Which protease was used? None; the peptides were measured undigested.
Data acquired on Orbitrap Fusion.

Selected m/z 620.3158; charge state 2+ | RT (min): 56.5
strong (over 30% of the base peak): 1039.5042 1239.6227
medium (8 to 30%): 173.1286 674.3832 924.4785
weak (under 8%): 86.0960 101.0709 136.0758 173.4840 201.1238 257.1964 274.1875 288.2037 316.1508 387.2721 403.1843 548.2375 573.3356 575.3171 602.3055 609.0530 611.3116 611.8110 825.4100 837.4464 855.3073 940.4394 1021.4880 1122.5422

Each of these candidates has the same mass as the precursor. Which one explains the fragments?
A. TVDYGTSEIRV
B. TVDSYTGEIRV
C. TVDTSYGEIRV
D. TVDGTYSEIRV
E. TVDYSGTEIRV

Option B: TVDSYTGEIRV. b and y ions matched in the spectrum: 7 for A, 11 for B, 8 for C, 7 for D and 8 for E.

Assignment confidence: almost certain
Identified fragments: imm. L/I = 86.10, imm. Y = 136.08, a2 = 173.13, b2 = 201.12, y2 = 274.19, b3 = 316.15, y3 = 387.27, b4 = 403.18, b5-18 = 548.24, y5 = 573.34, precursor-18^2 = 611.31, y6 = 674.38, y7 = 837.45, y8 = 924.48, y9-18 = 1021.49, y9 = 1039.50, b10 = 1122.54, precursor = 1239.62